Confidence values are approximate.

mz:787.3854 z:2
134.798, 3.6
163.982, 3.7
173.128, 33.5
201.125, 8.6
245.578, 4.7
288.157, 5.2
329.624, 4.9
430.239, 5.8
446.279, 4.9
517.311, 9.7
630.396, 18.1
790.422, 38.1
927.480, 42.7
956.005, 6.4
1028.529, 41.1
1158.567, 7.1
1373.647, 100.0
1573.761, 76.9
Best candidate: SISEETHC[Carbamidomethyl]IALGTR
Probability: 99%
Calculated monoisotopic mass: 1572.7566 Da | Error: -0.2 ppm | Protein match: WD repeat-containing protein 43 (LOC113505087, A0A7E5WTB8) | Position in protein: 69-82 | Precursor neutral mass: 1572.756 Da | Stretches of unproven order: S1-I2, L11-R14
Peak annotations: a2+ at 173.128; b2+ at 201.125; b3+ at 288.157; y4+ at 446.279; y5+ at 517.311; y6+ at 630.396; y7+ at 790.422; y8+ at 927.480; y9+ at 1028.529; y12+ at 1373.647; precursor+ at 1573.761

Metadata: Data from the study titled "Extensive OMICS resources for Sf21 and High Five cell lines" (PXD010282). Species in the dataset: Spodoptera frugiperda and Trichoplusia ni. Sample conditions: strain: High Five; material: cells; extract: tryptic peptides, high pH reversed-phase prefractionated; method: MaxQuant Andromeda peak list, HCD FTMS. The peptides result from digestion with trypsin. Charge deconvolution was applied to those fragments whose charge was readable.